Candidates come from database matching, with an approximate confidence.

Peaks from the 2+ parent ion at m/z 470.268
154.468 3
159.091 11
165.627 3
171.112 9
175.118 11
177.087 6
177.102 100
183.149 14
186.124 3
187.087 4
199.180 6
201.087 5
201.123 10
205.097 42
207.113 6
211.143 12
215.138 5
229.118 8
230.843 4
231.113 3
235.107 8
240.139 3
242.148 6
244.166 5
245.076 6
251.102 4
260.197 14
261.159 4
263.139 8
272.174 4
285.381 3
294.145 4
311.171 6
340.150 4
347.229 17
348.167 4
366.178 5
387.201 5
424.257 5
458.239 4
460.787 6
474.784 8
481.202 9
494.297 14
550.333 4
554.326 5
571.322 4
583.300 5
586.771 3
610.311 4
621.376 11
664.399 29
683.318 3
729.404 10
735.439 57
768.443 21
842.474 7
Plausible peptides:
1. GFAGLFSIK (99%)
PTMs: none
Theoretical neutral mass: 938.5226 Da
Intensity explained: 55%
Bonds covered: 5 of 8
Species: Aquifex aeolicus
Observed mass: 938.521 Da
Specificity: one end was not made by the enzyme
Fragment ions:
- 171.112: int. GL
- 177.102: a2
- 187.087: b2-18
- 201.123: int. SI
- 205.097: b2
- 207.113: int. FS-28
- 235.107: int. FS
- 242.148: int. AGL
- 260.197: y2
- 261.159: int. LF
- 347.229: y3
- 494.297: y4
- 664.399: y6
- 735.439: y7

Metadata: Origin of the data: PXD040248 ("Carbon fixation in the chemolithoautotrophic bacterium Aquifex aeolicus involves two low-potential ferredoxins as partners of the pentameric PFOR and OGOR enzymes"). Sample species: Aquifex aeolicus. Conditions of this sample: strain: VF5; material: cells; medium: SME mineral medium with thiosulfate under H2/CO2; time: late exponential phase; extract: total protein extract (5% SDS), S-Trap digestion. Digestion protease: trypsin. The instrument was Q Exactive, and the fragmentation method was HCD.